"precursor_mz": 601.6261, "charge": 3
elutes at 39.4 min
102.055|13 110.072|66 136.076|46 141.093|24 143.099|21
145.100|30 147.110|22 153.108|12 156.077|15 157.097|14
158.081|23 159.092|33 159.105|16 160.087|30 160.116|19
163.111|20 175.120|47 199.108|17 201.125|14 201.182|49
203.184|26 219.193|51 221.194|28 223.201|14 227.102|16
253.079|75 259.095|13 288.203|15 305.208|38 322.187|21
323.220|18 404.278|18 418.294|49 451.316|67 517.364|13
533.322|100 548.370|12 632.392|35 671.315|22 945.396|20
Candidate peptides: {"(+304.21)-IDVPENC(+57.02)GYEFR": "99%"}
Mods: an iTRAQ 8-plex tag on the N-terminus and carbamidomethylation on C7
Error: -2.6 ppm
Share of listed intensity explained: 30%
Cleavages seen: 7 of 11
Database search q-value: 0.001
Neutral mass: 1801.856 Da
What each peak is: 102.06 imm. E; 136.08 imm. Y; 175.12 y_1; 322.19 y_2; 418.29 b_1; 533.32 b_2; 632.39 b_3; 671.32 y_5; 945.40 y_7

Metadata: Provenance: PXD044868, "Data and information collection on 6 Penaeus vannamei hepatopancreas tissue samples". Sample organism: Penaeus vannamei. Sample details: material: hepatopancreas; treatment: white spot syndrome virus infection; time: 12 h post infection. Digest: trypsin. MS used: Q Exactive HF.